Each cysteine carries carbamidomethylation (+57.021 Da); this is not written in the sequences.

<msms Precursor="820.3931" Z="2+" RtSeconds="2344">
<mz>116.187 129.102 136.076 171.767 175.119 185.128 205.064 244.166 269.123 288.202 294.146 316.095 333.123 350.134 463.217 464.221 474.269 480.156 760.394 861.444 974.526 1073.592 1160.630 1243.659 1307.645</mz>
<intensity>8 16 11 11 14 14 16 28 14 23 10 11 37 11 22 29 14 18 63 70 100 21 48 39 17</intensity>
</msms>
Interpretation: M(+15.99)GQM(+15.99)SVLTGTQGEIR (prob. 99%)
Modifications: oxidation on M1 and oxidation on M4
Elemental formula: C65H114N20O25S2
Theoretical neutral mass: 1638.7705 Da
Cleavages seen: 10 of 14
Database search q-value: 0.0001
Order taken from the database: M1-G2, G9-Q11, G12-E13
Marked peaks:
  175.119 y1
  205.064 b2
  269.123 b3-CH4SO
  288.202 y2
  316.095 b3-NH3
  333.123 b3
  474.269 y4
  480.156 b4
  760.394 y7
  861.444 y8
  974.526 y9
  1073.592 y10
  1160.630 y11
  1243.659 y12-CH4SO
  1307.645 y12

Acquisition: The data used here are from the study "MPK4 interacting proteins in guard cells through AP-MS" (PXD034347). Organism of origin: Arabidopsis thaliana. Recorded for this sample: treatment: bait: anti-FLAG immunoprecipitation; extract: anti-FLAG immunoprecipitate. Protease for the digest: trypsin. Precursors were fragmented using HCD; instrument: Q Exactive.